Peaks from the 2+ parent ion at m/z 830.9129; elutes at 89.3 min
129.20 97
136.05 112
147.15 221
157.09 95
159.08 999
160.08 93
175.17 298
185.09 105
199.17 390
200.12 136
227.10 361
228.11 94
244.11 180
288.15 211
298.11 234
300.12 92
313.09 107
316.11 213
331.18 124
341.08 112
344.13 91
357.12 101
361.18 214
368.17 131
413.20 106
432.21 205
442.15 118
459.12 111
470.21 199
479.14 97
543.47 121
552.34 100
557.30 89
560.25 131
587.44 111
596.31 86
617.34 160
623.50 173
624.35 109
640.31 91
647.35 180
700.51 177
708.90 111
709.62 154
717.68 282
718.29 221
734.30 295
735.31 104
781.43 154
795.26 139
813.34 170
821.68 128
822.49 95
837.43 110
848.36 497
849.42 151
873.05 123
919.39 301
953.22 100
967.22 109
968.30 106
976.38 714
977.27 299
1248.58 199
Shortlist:
* LLWGSQGANSSQAWR | very strong, 99%
Elemental formula: C73H109N23O22; Precursor error: -0.3 ppm; Share of listed intensity explained: 54%; Source protein: SH2 domain-containing protein 3C (Sh2d3c, Q9QZS8); Protein positions: 816-830; Species: Mus musculus; Measured neutral mass: 1659.811 Da; Order not shown by the fragments: none
Fragment assignments: y1-H2O (157.09); Imm-W (159.08); y1 (175.17); a2 (199.17); b2 (227.10); y2-NH3 (344.13); y2 (361.18); b3 (413.20); y3 (432.21); a4 (442.15); b4 (470.21); b5 (557.30); y4 (560.25); y11++ (596.31); y5 (647.35); y6 (734.30); y6 iso1 (735.31); b8 (813.34); y7 (848.36); y7 iso1 (849.42); y8 (919.39); y9 (976.38); y9 iso1 (977.27); y12 (1248.58)

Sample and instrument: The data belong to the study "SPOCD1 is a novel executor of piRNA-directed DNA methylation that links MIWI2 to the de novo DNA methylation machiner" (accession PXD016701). The sample material stems from Mus musculus. The study asks how the piRNA-guided protein MIWI2 directs de novo DNA methylation of young transposable elements in male foetal germ cells. Anti-HA affinity purifications from foetal testes of mice carrying HA-tagged SPOCD1 were compared with the same purification from wild-type testes to find SPOCD1-associated proteins, with lysates treated with benzonase. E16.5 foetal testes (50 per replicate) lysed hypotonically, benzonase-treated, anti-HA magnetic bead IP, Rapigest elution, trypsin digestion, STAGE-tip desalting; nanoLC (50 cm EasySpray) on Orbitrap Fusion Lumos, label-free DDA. Sample details: material: foetal testis; time: embryonic day 16.5; genotype: Spocd1 HA-tagged (Spocd1HA/+); treatment: benzonase; extract: anti-HA immunoprecipitation. Peptides were generated by digestion with trypsin. Precursors were fragmented using HCD; instrument: Orbitrap Fusion Lumos. Low-resolution MS/MS; allow 0.5 m/z on fragment masses.